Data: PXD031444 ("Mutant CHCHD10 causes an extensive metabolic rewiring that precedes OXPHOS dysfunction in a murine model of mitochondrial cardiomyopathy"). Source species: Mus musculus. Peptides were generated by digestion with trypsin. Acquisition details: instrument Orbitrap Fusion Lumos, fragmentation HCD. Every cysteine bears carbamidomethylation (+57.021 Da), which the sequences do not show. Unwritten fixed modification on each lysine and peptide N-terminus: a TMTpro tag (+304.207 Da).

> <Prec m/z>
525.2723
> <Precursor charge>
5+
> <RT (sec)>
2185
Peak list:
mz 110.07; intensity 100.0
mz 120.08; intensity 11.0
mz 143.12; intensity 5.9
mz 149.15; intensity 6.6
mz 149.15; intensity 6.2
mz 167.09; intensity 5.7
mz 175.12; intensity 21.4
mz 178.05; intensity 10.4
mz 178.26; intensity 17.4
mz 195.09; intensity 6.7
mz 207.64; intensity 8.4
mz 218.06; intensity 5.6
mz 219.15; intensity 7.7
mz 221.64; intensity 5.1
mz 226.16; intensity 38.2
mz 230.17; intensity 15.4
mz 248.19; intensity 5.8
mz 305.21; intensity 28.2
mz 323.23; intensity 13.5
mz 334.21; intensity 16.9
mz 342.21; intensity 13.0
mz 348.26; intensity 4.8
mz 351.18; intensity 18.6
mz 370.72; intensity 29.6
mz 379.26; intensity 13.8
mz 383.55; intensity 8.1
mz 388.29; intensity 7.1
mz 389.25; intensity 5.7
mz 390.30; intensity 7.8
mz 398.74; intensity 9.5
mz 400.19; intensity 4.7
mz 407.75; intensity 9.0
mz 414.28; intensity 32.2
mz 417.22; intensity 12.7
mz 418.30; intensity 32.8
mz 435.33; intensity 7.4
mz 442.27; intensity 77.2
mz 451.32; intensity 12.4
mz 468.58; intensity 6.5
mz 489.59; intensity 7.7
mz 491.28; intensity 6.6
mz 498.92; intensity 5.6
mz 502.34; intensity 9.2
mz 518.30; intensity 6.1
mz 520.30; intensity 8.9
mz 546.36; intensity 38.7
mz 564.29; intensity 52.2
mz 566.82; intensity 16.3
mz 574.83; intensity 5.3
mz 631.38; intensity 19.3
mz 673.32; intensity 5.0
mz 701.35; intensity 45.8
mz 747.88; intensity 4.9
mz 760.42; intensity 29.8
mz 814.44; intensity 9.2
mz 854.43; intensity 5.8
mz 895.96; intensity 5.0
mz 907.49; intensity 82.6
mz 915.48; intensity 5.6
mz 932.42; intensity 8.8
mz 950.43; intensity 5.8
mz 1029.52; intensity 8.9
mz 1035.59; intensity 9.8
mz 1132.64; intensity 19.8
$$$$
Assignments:
175.12	y1 +R
417.22	y3 +NQ
564.29	y4 +F
701.35	y5 +H
351.18	y5++
814.44	y6 +L
915.48	y7 +T
1029.52	y8 +N
673.32	y11++ +GCV
418.30	b1 +L
546.36	b2 +Q
342.21	b3++ +H
370.72	b4++ +G
520.30	b7++ +LEG
747.88	b11++
498.92	b11+++
854.43	b13++ +VN
400.19	y3-NH3
895.96	b14-H2O++
390.30	a1
167.09	int(HG-CO)
195.09	int(HG)
218.06	int(GC)
110.07	imm(H)
120.08	imm(F)
305.21	cleaved tag
Best match: LQHGLEGHTGCVNTLHFNQR (99%)
Formula: C106[13C]7H177N35[15N]2O33S
Monoisotopic mass: 2621.3206 Da
Precursor error: +1.7 ppm
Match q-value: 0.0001
Source protein: DDB1- and CUL4-associated factor 8 (Dcaf8, Q8N7N5)
Observed mass: 2621.325 Da